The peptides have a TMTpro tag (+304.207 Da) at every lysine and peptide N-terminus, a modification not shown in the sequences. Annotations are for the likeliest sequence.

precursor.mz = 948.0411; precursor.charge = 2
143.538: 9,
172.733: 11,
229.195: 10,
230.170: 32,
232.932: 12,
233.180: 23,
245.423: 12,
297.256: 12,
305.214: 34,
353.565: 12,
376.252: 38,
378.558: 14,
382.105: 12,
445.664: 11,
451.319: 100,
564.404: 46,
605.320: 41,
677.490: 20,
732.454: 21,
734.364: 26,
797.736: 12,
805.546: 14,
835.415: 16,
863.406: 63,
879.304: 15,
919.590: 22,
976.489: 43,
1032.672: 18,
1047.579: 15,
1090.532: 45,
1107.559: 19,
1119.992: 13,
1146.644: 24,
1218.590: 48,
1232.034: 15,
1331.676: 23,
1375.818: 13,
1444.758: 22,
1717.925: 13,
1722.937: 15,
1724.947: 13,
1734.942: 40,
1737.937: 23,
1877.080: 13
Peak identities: {"cleaved tag": 305.214, "b1": 376.252, "y1": 451.319, "y2": 564.404, "b3": 605.320, "y3": 677.490, "b4": 734.364, "y4": 805.546, "a5": 835.415, "b5": 863.406, "y5": 919.590, "b6": 976.489, "y6": 1032.672, "b7": 1090.532, "b8": 1218.590, "b9": 1331.676, "b10": 1444.758}
Candidates:
#1 ANDEELNQLLK (99%)
PTMs: only the fixed ones
Molecular formula: C70[13C]14H141N17[15N]4O27
Monoisotopic mass: 1894.0657 Da
Matched intensity: 59%
Cleavages seen: 9 of 10
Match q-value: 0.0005
Observed mass: 1894.068 Da

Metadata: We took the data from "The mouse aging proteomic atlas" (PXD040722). Material from Mus musculus was analysed. Sample conditions: strain: C57BL/6J; genotype: wild type; mixed in run: ages 6, 15, 24 and 30 months. The digesting enzyme was trypsin. The mass spectrometer used for acquisition was Orbitrap Fusion Lumos.